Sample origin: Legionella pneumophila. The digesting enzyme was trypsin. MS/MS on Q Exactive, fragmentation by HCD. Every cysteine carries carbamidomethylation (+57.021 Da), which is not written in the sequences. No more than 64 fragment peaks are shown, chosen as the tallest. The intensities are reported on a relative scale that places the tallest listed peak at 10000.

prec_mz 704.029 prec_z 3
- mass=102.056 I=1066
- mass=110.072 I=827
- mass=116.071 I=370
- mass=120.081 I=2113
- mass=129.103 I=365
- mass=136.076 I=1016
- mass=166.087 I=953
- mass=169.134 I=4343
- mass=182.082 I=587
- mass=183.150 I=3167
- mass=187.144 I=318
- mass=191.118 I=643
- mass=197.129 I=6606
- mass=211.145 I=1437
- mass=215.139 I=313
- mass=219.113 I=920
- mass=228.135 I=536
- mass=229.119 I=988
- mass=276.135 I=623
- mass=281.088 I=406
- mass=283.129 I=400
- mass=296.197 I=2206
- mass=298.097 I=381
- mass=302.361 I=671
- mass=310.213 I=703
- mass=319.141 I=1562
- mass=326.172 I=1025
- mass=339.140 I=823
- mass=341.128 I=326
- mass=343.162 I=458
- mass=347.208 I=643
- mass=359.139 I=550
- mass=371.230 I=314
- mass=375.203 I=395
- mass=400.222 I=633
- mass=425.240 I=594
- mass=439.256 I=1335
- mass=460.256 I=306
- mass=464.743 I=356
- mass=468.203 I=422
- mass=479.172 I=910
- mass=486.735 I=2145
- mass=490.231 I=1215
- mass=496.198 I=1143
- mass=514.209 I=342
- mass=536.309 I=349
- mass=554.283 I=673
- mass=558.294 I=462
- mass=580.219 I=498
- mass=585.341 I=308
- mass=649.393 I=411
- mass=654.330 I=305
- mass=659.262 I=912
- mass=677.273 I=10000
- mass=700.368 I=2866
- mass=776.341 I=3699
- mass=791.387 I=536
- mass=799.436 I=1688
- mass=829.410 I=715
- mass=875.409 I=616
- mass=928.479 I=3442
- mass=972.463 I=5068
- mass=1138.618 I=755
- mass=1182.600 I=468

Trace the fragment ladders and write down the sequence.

Precursor record: m/z 704.029 | charge 3+ | neutral mass 2109.065 Da.

Series: y; read from: C-terminus; start: water plus a proton (19.018):
y1 182.082: +163.064 = Y
y2 319.141: +137.059 = H
y3 479.172: +160.031 = C(+57.02)
y4 580.219: +101.047 = T
y5 677.273: +97.054 = P
y6 776.341: +99.068 = V
y7 875.409: +99.068 = V
y8 972.463: +97.054 = P
y10 1182.600: +210.137 = tentatively L/I + P, order unknown
Subtract the last y ion from the whole peptide (MH+): 927.47 = unidentified residues

The b-ion series, read from the N-terminus, with a start of 1.007 (one proton):
b2 219.113: +218.106 = tentatively A + F, order unknown
b3 276.135: +57.022 = G
b4 375.203: +99.068 = V
b5 490.231: +115.028 = D
b7 700.368: +210.137 = tentatively L/I + P, order unknown
b8 799.436: +99.068 = V
b9 928.479: +129.043 = E
b11 1138.618: +210.139 = tentatively L/I + P, order unknown

Together the steps give [gap 218.106]GVD[gap 210.137]VE[gap 210.139]PVVPTCHY, with each open stretch written as its mass.

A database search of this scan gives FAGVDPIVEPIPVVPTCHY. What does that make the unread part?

Gap 218.106 -> FA (218.106)
Gap 210.137 -> PI (210.137)
Gap 210.139 -> PI (210.137)
Peptide mass: 2109.060 Da (calculated).

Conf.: 99%
Peak labels:
  182.082 y(1)
  319.141 y(2)
  479.172 y(3)
  580.219 y(4)
  677.273 y(5)
  339.140 y(5)²⁺
  776.341 y(6)
  875.409 y(7)
  972.463 y(8)
  486.735 y(8)²⁺
  1182.600 y(10)
  219.113 b(2)
  276.135 b(3)
  375.203 b(4)
  490.231 b(5)
  700.368 b(7)
  799.436 b(8)
  928.479 b(9)
  1138.618 b(11)
  659.262 y(5)-H2O
  191.118 a(2)
  347.208 a(4)
  169.134 int PV-CO
  183.150 int PI-CO
  197.129 int PV
  211.145 int PI
  228.135 int AGV
  229.119 int VE
  296.197 int PVV
  298.097 int CH
  310.213 int PIV
  326.172 int DPI
  341.128 int PTC-H2O
  343.162 int AGVD
  359.139 int PTC
  425.240 int VDPI
  439.256 int PIVE
  496.198 int PTCH
  536.309 int PIVEP
  649.393 int PIVEPI
  654.330 int PVVPTC
  102.056 Imm-E
  110.072 Imm-H
  120.081 Imm-F
  136.076 Imm-Y